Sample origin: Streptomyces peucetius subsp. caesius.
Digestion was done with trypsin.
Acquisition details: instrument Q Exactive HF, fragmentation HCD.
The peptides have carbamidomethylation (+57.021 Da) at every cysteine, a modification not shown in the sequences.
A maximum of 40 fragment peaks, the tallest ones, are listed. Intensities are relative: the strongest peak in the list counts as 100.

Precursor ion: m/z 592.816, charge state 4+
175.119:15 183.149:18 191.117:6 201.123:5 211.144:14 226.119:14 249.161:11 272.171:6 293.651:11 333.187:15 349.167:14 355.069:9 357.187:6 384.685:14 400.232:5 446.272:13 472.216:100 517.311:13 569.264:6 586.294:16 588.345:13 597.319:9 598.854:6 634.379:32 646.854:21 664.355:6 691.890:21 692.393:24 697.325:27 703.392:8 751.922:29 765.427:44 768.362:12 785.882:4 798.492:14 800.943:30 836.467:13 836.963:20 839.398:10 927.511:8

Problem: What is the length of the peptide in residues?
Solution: 22 residues long.

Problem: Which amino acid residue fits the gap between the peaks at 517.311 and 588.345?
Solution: A residue mass of 71.037, that of alanine (A), matches the observed gap of 71.034.

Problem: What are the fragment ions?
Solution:
175.119  y1 +R
333.187  y3 +AS
446.272  y4 +L
517.311  y5 +A
588.345  y6 +A
798.492  y8 +PL
598.854  y11²⁺ +LRE
634.379  y12²⁺ +A
691.890  y13²⁺ +D
765.427  y14²⁺ +F
800.943  y15²⁺ +A
836.467  y16²⁺ +A
357.187  b3 +RAE
472.216  b4 +D
569.264  b5 +P
697.325  b6 +Q
349.167  b6²⁺
768.362  b7 +A
384.685  b7²⁺
839.398  b8 +A
785.882  b14²⁺
183.149  int PL-CO
211.144  int PL
226.119  int PQ
692.393  y13²⁺ iso1
836.963  y16²⁺ iso1

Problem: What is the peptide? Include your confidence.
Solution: RAEDPQAAFDALREPLAALASR (0.99)

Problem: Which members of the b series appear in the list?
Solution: b3, b4, b5, b6, b7, b8 and b14.